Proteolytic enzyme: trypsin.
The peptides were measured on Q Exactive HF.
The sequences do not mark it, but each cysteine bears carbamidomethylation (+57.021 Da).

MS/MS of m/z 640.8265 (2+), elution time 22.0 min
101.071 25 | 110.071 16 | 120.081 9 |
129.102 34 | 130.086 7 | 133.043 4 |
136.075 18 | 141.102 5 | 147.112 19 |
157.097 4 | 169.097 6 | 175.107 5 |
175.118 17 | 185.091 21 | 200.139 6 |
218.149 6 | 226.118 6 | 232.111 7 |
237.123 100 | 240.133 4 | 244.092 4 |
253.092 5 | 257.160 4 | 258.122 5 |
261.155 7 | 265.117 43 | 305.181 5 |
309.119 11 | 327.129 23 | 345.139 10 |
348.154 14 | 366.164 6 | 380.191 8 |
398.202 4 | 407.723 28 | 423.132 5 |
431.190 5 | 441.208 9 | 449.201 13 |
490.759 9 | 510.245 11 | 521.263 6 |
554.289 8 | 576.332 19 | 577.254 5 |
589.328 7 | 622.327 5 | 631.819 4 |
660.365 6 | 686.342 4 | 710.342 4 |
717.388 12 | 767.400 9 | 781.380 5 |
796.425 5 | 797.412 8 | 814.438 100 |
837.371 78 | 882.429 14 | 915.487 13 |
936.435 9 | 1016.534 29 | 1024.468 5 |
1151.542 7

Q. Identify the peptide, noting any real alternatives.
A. TYTTPGASQINK [high, 99%]

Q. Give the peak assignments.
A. 101.071 = imm Q | 129.102 = y1-H2O | 130.086 = y1-NH3 | 136.075 = imm Y | 147.112 = y1 | 226.118 = int PGA | 237.123 = a2 | 261.155 = y2 | 265.117 = b2 | 348.154 = b3-H2O | 366.164 = b3 | 407.723 = y8++ | 441.208 = int PGASQ | 449.201 = b4-H2O | 554.289 = int PGASQI | 589.328 = y5 | 631.819 = parent-H2O++ | 660.365 = y6 | 717.388 = y7 | 796.425 = y8-H2O | 797.412 = y8-NH3 | 814.438 = y8 | 915.487 = y9 | 1016.534 = y10

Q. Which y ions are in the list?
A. y1, y2, y5, y6, y7, y8, y9 and y10.

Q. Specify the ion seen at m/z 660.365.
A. m/z 660.365 represents y6, namely the last 6 residues (ASQINK), charge 1+.